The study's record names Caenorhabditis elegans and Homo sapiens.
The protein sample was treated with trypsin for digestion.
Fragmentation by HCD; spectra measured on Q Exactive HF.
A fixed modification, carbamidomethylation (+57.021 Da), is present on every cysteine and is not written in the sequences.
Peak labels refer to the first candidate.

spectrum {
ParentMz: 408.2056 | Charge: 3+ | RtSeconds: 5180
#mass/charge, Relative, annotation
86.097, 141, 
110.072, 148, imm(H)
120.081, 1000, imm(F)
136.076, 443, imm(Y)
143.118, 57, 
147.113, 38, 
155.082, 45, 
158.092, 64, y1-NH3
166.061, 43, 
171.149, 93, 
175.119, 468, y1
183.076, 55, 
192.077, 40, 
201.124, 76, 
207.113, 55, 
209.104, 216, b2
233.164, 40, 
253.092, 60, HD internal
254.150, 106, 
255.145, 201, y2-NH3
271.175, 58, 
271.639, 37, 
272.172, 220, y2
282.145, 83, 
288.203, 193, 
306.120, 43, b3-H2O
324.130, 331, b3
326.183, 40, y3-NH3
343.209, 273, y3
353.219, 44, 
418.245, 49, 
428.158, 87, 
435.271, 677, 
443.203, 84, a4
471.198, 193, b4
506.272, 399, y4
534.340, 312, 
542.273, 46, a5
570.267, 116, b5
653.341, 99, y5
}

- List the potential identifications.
  AHDFVFYAPR - very strong

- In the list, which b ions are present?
  b2, b3, b4 and b5.

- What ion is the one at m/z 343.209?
  m/z 343.209 represents y3, namely the last 3 residues (APR), charge 1+.

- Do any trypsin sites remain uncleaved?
  It has none.

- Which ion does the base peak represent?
  Ion: imm(F). m/z: 120.081. Corresponds to the immonium ion of phenylalanine.